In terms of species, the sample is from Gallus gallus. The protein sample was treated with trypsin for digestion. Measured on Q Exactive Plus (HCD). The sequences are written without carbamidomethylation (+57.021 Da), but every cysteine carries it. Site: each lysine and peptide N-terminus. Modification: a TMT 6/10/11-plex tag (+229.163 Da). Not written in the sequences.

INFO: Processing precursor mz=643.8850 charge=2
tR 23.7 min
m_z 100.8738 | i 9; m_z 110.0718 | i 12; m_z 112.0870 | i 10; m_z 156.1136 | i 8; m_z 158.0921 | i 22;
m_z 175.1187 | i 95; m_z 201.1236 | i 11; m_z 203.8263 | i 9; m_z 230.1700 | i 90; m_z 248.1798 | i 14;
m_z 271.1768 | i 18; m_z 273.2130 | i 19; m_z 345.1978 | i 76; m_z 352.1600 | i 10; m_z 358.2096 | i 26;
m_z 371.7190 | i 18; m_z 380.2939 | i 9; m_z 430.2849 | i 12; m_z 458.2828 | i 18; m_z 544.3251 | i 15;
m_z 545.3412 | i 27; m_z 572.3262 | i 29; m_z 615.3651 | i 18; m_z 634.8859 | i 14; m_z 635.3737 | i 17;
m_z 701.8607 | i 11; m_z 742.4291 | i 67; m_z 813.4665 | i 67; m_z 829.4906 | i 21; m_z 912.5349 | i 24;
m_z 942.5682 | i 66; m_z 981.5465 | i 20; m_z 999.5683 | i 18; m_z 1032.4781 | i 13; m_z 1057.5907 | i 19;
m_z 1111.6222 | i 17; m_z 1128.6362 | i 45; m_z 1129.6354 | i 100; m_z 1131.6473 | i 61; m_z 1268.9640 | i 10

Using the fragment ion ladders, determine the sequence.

A precursor at m/z 643.8850 with charge 2+ means a neutral mass of 1285.755 Da.

y series, read from the C-terminus, beginning at water plus a proton (19.018):
y1 175.1187: +156.1009 = R
y? 545.3412: +370.2225 = a gap (residues unknown)
y? 829.4906: +284.1494 = a gap that could be Q + R
y? 942.5682: +113.0776 = L/I
How far from the last y ion to MH+? 344.19 = D with the terminal +229.16

From the N-terminus, the b series, with one proton (1.007) as its origin:
b1 345.1978: +344.1905 = D with the terminal +229.16
b2 458.2828: +113.0850 = L/I
b3 572.3262: +114.0434 = N
b5 742.4291: +170.1029 = a gap that could be A + V, or G + L/I
b6 813.4665: +71.0374 = A
b7 912.5349: +99.0684 = V
b8 999.5683: +87.0334 = S
Subtract the last b ion from the whole peptide (MH+, less water): 269.18 = a gap that could be L/I + R

Across the two ladders, b 999.5683 to the complement of y 175.1187: 113.08 = L/I

Sequence with mass gaps: DLN[170.1029]AVSLR. Mass does not tell L from I, so L stands for either.

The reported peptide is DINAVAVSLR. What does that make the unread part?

- AV: calculated 170.106, observed 170.1029
Total: 1285.756 Da calculated, 1285.755 Da from the precursor.

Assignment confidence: 0.99
Ions assigned: 112.09 [imm R-NH3] | 158.09 [y1-NH3+] | 175.12 [y1+] | 201.12 [internal SL] | 230.17 [cleaved tag] | 271.18 [y2-NH3+] | 345.20 [b1+] | 358.21 [y3-NH3+] | 430.28 [a2+] | 458.28 [b2+] | 544.33 [a3+] | 545.34 [y5+] | 572.33 [b3+] | 634.89 [parent-H2O++] | 635.37 [parent-NH3++] | 742.43 [b5+] | 813.47 [b6+] | 829.49 [y8+] | 912.53 [b7+] | 942.57 [y9+] | 999.57 [b8+]